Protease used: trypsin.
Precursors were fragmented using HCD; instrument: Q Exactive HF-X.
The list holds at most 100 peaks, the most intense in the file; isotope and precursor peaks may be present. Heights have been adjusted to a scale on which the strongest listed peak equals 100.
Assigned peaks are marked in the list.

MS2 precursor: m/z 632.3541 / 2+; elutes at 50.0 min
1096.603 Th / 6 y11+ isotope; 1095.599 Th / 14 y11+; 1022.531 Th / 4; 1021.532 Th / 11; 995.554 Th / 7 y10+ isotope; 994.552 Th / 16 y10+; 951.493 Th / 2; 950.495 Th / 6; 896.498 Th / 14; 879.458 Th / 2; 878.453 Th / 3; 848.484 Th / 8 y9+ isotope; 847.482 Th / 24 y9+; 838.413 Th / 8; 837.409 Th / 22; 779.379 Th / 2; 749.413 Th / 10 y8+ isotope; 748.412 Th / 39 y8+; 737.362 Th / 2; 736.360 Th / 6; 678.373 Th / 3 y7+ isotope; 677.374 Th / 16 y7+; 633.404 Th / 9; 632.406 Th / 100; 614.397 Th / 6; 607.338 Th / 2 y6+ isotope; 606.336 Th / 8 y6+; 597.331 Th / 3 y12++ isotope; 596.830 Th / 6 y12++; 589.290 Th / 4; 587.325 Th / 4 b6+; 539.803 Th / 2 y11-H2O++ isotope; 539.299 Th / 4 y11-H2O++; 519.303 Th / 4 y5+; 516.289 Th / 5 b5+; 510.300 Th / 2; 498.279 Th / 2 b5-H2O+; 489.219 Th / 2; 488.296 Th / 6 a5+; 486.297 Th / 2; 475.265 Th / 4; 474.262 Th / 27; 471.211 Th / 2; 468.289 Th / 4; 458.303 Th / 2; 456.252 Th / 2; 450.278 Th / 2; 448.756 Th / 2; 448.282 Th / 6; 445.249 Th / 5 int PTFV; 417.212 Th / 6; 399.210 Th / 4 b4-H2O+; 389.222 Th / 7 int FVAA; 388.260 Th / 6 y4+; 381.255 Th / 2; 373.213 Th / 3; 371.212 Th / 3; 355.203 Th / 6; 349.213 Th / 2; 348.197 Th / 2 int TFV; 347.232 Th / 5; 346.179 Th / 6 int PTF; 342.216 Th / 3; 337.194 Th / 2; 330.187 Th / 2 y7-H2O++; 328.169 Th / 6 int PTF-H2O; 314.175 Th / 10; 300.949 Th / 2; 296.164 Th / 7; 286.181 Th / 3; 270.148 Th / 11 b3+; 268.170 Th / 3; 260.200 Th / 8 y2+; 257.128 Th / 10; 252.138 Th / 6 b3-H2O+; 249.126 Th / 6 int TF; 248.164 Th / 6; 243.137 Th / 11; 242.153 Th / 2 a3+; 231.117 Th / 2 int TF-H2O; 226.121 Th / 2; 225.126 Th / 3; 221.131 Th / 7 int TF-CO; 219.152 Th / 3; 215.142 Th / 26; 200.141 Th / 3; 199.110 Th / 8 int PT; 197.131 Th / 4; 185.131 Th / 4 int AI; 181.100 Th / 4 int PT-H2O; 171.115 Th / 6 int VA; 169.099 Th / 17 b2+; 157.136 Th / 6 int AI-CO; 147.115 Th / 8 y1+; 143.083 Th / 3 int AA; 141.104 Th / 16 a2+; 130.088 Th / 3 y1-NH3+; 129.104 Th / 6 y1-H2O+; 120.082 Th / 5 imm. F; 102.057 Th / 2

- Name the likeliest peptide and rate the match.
  APTFVAASMGAIK
Posterior probability: 90%
Close rivals: none in contention